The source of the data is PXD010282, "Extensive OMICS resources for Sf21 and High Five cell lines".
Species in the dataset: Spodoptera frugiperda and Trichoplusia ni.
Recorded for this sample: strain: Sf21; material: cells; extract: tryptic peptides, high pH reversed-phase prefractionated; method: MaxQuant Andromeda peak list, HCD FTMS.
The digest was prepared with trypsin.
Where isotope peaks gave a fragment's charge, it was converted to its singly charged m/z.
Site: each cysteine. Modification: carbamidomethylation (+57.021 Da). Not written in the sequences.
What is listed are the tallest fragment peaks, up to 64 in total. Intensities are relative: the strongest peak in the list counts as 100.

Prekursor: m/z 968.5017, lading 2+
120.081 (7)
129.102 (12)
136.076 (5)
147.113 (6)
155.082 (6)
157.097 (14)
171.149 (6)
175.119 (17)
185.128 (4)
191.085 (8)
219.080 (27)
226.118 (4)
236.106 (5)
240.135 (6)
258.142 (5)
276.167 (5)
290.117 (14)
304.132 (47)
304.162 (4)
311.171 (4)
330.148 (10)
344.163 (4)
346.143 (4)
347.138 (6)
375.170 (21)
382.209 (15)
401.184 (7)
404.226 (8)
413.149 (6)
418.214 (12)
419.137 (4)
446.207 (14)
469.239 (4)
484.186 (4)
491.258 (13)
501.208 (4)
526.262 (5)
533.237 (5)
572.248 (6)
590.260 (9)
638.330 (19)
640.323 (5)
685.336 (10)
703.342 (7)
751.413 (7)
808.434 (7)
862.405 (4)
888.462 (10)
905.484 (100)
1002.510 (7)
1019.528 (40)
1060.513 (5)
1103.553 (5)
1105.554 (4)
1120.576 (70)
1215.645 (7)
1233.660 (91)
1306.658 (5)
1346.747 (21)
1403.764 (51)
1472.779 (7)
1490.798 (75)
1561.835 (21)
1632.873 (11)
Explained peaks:
y1 +R	175.119
y2 +T	276.167
y4 +GA	404.226
y5 +S	491.258
y6 +F	638.330
y7 +L	751.413
y8 +G	808.434
y9 +P	905.484
y10 +N	1019.528
y11 +T	1120.576
y12 +L	1233.660
y13 +I	1346.747
y14 +G	1403.764
y15 +S	1490.798
y16 +A	1561.835
y17 +A	1632.873
b2 +GV	157.097
b3 +M[Oxidation]	304.132
b4 +A	375.170
b5 +A	446.207
b6 +S	533.237
b7 +G	590.260
b8 +I	703.342
y9-NH3	888.462
y10-NH3	1002.510
y11-NH3	1103.553
y12-H2O	1215.645
y15-H2O	1472.779
b3-CH4SO	240.135
b4-CH4SO	311.171
b5-CH4SO	382.209
b6-CH4SO	469.239
b7-CH4SO	526.262
b7-H2O	572.248
b8-H2O	685.336
a2	129.102
a5	418.214
PG internal	155.082
M[Oxidation]A-CO internal	191.085
M[Oxidation]A internal	219.080
M[Oxidation]AA internal	290.117
immonium F	120.081
Peptide call: GVM[Oxidation]AASGILTNPGLFSGATR
Match confidence: very strong, 99%
Competing matches: none close
Modifications: oxidation on M3
Chemical formula: C83H138N24O27S
Calculated monoisotopic mass: 1934.9884 Da
Cleavages seen: 17 of 19
From protein: tRNA-dihydrouridine(20a/20b) synthase [NAD(P)+] (LOC118282216, A0A9R0DLG5)
Species: Spodoptera frugiperda
Measured neutral mass: 1934.989 Da